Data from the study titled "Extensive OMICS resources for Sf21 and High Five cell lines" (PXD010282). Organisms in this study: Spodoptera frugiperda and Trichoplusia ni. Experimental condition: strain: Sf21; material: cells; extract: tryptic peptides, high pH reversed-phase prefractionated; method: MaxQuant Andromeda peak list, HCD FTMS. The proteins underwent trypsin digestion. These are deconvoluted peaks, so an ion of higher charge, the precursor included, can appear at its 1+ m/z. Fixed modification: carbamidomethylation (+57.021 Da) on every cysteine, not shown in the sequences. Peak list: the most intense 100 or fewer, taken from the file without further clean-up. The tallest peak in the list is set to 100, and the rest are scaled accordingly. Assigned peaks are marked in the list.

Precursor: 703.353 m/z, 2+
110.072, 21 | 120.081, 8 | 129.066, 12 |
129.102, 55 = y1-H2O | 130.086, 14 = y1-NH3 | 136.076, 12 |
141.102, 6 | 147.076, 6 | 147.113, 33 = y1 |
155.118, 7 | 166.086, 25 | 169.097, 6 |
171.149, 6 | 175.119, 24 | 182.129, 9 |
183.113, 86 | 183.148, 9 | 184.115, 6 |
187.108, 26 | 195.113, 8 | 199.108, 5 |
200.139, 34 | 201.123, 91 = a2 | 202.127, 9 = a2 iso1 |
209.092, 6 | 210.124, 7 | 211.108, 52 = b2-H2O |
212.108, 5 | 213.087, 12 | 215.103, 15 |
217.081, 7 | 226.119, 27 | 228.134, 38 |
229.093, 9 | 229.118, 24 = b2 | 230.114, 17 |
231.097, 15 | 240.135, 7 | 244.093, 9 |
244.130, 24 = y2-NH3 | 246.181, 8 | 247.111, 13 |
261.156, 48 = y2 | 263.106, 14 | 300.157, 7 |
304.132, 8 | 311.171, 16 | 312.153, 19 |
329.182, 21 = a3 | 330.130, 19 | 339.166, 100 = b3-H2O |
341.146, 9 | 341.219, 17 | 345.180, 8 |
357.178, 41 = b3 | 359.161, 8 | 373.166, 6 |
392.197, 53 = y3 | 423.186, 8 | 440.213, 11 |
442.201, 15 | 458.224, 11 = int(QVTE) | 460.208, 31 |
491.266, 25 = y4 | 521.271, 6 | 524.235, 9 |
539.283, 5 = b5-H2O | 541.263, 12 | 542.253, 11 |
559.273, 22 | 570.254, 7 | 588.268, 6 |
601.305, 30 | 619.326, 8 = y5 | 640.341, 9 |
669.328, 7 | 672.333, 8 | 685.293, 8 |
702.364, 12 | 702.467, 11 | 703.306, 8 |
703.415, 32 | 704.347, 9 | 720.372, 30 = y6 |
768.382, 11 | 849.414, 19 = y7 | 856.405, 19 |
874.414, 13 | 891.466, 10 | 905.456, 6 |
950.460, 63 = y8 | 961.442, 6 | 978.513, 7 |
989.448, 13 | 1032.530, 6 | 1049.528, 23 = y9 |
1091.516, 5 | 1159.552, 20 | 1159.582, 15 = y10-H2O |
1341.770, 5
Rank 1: EVQVTETQVMNK
Match confidence: 0.99
Modifications: none | Calculated mass: 1404.6919 Da | Share of listed intensity explained: 42% | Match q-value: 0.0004 | Neutral mass: 1404.691 Da